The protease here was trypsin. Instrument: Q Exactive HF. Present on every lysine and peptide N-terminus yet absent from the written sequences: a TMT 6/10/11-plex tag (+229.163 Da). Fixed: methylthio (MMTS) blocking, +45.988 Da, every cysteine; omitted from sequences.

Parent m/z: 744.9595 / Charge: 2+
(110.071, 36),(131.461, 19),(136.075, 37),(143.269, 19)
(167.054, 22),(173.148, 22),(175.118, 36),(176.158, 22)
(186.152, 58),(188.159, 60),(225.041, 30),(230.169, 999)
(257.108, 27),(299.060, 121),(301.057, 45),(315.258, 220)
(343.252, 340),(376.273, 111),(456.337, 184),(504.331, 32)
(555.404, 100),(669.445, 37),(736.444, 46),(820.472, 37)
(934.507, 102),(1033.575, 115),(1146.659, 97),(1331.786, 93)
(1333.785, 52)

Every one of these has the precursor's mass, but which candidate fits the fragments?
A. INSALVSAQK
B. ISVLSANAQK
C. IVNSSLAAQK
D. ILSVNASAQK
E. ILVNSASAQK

E, sequence ILVNSASAQK.

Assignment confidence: almost certain, 99%
Identified fragments:
230.169	intact tag
315.258	a1
343.252	b1
376.273	y1
456.337	b2
504.331	y2
555.404	b3
669.445	b4
736.444	precursor-NH3²⁺
820.472	y6
934.507	y7
1033.575	y8
1146.659	y9